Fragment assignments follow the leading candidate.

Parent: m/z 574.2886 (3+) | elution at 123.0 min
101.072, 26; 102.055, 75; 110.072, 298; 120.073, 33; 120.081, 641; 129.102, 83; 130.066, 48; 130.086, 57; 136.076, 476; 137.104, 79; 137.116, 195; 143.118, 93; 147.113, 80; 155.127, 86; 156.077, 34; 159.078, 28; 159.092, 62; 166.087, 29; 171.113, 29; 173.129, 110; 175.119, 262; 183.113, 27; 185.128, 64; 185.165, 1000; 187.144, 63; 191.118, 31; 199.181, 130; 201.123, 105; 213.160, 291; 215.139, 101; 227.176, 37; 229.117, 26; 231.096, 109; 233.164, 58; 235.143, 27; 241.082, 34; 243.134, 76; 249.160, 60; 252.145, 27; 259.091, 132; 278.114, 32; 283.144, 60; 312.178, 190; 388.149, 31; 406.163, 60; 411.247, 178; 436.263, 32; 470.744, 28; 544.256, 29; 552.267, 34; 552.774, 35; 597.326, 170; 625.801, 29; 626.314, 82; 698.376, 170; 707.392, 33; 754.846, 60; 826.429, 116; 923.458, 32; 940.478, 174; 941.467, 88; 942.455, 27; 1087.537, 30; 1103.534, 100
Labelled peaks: a_2 at 185.17; immonium F at 120.08; immonium Y at 136.08; immonium H at 110.07; b_2 at 213.16; y_1 at 175.12; y_2 at 312.18; y_3 at 411.25; y_7 at 940.48; y_4 at 597.33; y_5 at 698.38; EE internal at 259.09; y_6 at 826.43; EE-CO internal at 231.10; IE-CO internal at 215.14; y_8 at 1103.53; IE internal at 243.13; immonium E at 102.06; immonium W at 159.09; EEF internal at 406.16; y_11(2+) at 754.85; y_8(2+) 13C at 552.77; y_8(2+) at 552.27; EE-H2O internal at 241.08; YN internal at 278.11; y_7-NH3 at 923.46; EEF-H2O internal at 388.15; y_9(2+) at 625.80; y_7(2+) at 470.74; immonium Q at 101.07
Candidates, best first:
* VIEEFYNQTWVHR (confidence 99%)
PTMs: none; Calculated monoisotopic mass: 1719.8369 Da; Precursor mass error: +4.1 ppm; Bond coverage: 10 of 12; Residues the ladder does not order: V1-I2

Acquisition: The sample originates from Homo sapiens. Recorded for this sample: material: formalin-fixed paraffin-embedded tumor tissue; clinical group: diffuse large B-cell lymphoma; mixed: patient tumor and super-SILAC cell line standard; extract: tryptic peptides, strong anion exchange fractionation. Proteins were proteolysed with trypsin. Peptide fragmentation: HCD.